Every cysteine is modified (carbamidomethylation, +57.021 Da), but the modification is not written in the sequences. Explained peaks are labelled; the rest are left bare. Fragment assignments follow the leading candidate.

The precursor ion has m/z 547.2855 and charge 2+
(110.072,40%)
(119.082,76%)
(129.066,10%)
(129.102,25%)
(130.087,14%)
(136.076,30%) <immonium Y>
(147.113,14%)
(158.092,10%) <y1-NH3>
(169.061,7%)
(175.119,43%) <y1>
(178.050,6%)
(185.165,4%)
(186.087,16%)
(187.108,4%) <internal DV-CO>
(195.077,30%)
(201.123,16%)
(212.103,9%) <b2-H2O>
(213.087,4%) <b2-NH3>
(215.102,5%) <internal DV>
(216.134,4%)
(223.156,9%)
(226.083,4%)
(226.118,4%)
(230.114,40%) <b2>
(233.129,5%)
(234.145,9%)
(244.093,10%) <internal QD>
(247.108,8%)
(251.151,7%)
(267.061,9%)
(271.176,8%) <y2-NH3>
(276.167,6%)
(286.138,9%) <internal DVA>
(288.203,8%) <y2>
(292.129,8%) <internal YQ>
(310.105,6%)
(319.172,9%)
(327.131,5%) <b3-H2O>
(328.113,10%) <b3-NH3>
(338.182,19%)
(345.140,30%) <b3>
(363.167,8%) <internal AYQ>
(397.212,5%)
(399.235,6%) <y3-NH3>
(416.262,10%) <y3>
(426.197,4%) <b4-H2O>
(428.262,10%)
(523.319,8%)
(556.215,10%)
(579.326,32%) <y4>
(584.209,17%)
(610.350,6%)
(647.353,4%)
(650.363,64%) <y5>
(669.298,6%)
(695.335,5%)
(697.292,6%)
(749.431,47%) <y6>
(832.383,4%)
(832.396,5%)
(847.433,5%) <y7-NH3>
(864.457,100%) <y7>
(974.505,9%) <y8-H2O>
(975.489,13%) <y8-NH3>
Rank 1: TQDVAYQLR
Match confidence: 0.99
Also possible: none close
Precursor error: +0.1 ppm
Matched intensity: 54%
Cleavages seen: 7 of 8
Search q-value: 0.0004
Neutral mass: 1092.556 Da

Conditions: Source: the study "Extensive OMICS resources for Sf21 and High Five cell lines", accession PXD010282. The study covers Spodoptera frugiperda and Trichoplusia ni. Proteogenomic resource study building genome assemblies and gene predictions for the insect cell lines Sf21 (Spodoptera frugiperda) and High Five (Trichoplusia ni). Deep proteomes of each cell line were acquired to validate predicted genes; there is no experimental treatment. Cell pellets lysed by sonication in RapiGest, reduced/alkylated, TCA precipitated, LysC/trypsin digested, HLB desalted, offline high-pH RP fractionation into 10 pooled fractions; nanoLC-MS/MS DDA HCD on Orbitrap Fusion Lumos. Conditions of this sample: strain: Sf21; material: cells; extract: tryptic peptides, high pH reversed-phase prefractionated; method: MaxQuant Andromeda peak list, HCD FTMS. Peptides were produced with trypsin as the protease. Note that fragments of known charge are reported as if singly charged.